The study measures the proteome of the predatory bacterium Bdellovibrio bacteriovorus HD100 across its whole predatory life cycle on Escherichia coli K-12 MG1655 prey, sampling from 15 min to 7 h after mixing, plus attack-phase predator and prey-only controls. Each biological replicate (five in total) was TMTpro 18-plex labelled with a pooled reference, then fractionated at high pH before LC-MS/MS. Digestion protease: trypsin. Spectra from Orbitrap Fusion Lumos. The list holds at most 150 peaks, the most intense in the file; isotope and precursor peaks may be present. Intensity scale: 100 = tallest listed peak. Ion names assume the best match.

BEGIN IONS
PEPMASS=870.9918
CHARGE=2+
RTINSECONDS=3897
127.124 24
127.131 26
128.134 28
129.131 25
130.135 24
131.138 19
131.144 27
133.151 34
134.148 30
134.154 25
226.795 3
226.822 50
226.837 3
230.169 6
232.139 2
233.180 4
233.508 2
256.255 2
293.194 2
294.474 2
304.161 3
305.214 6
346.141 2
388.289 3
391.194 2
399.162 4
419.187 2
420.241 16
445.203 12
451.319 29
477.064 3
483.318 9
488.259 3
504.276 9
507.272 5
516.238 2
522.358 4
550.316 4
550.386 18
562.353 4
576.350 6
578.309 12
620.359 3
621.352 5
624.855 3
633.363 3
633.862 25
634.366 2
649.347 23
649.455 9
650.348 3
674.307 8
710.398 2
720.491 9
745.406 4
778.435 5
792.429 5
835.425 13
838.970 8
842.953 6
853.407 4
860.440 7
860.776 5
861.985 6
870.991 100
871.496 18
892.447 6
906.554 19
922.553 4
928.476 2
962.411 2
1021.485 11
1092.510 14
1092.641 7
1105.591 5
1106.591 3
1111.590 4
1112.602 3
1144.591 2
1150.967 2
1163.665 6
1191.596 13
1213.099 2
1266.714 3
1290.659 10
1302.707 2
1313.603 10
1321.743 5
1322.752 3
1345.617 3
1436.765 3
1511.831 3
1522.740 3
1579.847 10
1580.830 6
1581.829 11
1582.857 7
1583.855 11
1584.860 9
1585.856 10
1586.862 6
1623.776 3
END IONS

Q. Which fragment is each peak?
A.
| m/z | ion |
|---|---|
| 451.319 | y1 +K(tmtpro) |
| 550.386 | y2 +V |
| 649.455 | y3 +V |
| 720.491 | y4 +A |
| 906.554 | y6 +GE |
| 1092.641 | y7 +W |
| 1163.665 | y8 +A |
| 1321.743 | y10 +SA |
| 420.241 | b1 +(tmtpro)-D |
| 507.272 | b2 +S |
| 578.309 | b3 +A |
| 649.347 | b4 +A |
| 835.425 | b5 +W |
| 892.447 | b6 +G |
| 1021.485 | b7 +E |
| 1191.596 | b9 +AV |
| 1290.659 | b10 +V |
| 550.316 | a3 |
| 621.352 | a4 |
| 861.985 | p-18^2+ |
| 870.991 | p^2+ |
| 305.214 | intact tag |
| 127.124 | tag reporter |
| 127.131 | tag reporter |
| 128.134 | tag reporter |
| 129.131 | tag reporter |
| 130.135 | tag reporter |
| 131.138 | tag reporter |
| 131.144 | tag reporter |
| 133.151 | tag reporter |
| 134.148 | tag reporter |
| 134.154 | tag reporter |
| 650.348 | b4 iso1 |
| 871.496 | p^2+ iso1 |
| 1322.752 | y10 iso1 |

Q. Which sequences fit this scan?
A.
1. (tmtpro)-DSAAWGEAVVK(tmtpro)	very strong

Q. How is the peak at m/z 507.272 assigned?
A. m/z 507.272 is due to b2, that is, the first 2 residues (DS), charge 1+.